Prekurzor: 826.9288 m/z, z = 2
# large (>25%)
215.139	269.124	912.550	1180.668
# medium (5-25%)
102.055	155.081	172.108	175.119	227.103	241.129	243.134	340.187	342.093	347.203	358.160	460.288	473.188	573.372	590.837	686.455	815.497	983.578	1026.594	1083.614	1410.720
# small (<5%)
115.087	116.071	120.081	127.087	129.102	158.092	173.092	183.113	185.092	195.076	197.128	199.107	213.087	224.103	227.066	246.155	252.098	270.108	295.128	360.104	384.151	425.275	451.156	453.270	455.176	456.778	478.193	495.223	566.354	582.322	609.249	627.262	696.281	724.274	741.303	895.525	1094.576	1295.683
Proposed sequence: LEDDPGNPELILTAR (99%)
Matched intensity: 87% | Bonds covered: 13 of 14 | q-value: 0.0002 | Measured neutral mass: 1651.843 Da
Identified fragments: 175.119 y1 | 246.155 y2 | 347.203 y3 | 460.288 y4 | 573.372 y5 | 686.455 y6 | 815.497 y7 | 912.550 y8 | 456.778 y8 2+ | 1026.594 y9 | 1083.614 y10 | 1180.668 y11 | 590.837 y11 2+ | 1295.683 y12 | 1410.720 y13 | 243.134 b2 | 358.160 b3 | 473.188 b4 | 627.262 b6 | 741.303 b7 | 158.092 y1-NH3 | 895.525 y8-NH3 | 582.322 y11-NH3 2+ | 455.176 b4-H2O | 609.249 b6-H2O | 724.274 b7-NH3 | 215.139 a2 | 127.087 int(PG-CO) | 155.081 int(PG) | 173.092 int(TA) | 185.092 int(DP-CO) | 199.107 int(PE-CO) | 213.087 int(DP) | 227.103 int(PE) | 269.124 int(PGN) | 270.108 int(DPG) | 340.187 int(PEL) | 342.093 int(EDD-H2O) | 360.104 int(EDD) | 384.151 int(DPGN) | 453.270 int(PELI) | 566.354 int(PELIL) | 102.055 immonium E

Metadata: Organism(s): Synechococcus elongatus PCC 7942 = FACHB-805. Sample conditions: strain: PCC 7942; material: isolated thylakoid membranes; genotype: wild type; medium: BG11; treatment: growth light (40 µmol photons m-2 s-1); time: 14 days. The enzyme used for digestion was trypsin. Instrument used: Q Exactive.